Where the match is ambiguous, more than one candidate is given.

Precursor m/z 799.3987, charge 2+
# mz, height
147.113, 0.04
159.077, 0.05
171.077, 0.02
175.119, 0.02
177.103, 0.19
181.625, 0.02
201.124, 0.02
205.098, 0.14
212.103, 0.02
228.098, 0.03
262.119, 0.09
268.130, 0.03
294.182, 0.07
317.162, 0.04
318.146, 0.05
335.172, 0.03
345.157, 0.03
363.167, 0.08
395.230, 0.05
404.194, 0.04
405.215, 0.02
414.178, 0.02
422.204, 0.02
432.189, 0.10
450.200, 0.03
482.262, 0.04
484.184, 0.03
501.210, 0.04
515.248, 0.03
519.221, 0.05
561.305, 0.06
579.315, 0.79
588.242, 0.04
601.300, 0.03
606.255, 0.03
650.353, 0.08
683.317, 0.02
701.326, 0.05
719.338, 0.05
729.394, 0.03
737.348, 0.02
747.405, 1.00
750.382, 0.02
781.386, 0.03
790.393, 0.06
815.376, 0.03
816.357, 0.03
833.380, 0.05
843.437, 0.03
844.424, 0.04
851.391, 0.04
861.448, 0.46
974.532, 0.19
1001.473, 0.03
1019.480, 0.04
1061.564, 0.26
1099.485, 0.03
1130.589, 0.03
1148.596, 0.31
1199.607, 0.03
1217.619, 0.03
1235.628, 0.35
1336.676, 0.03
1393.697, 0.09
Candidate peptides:
#1 GFGTSSSLNPAPSTFK - 99%
Mass error: +2.8 ppm | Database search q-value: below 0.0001 | Residues the ladder does not order: G1-F2
Fragment ions:
ion	m/z
y1	147.113
int(GT)	159.077
a2	177.103
int(SL)	201.124
b2	205.098
int(NP)	212.103
b3	262.119
y2	294.182
a4	335.172
b4-H2O	345.157
b4	363.167
y3	395.230
a5	422.204
b5-H2O	432.189
b5	450.200
y4	482.262
b6-H2O	519.221
y5-H2O	561.305
y5	579.315
int(PAPSTF)	601.300
b7-H2O	606.255
y6	650.353
b8-H2O	719.338
y7-H2O	729.394
b8	737.348
y7	747.405
precursor-H2O++	790.393
b9-H2O	833.380
y8-H2O	843.437
y8-NH3	844.424
b9	851.391
y8	861.448
y9	974.532
b11-H2O	1001.473
b11	1019.480
y10	1061.564
y11-H2O	1130.589
y11	1148.596
y12-H2O	1217.619
y12	1235.628
y13	1336.676
y14	1393.697

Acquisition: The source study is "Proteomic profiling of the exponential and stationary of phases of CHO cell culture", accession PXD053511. The origin of the sample is Cricetulus griseus. Cells treated briefly with cycloheximide, pelleted, RIPA lysis with sonication, semi-automated SP3 tryptic digestion; nano-LC C18 (50 cm PepMap) 140 min gradient, Orbitrap Eclipse positive-mode DDA with HCD, Orbitrap MS2. Recorded for this sample: strain: CHO-K1GS (non-antibody producing); material: cell pellet; medium: CD FortiCHO with 4 mM L-glutamine; treatment: cycloheximide before harvest; dose: 100 µg/ml for 5 min; time: 96 h (exponential phase). Proteins were subjected to digestion with trypsin. Peptides were fragmented with HCD and the spectra were recorded on Orbitrap Eclipse.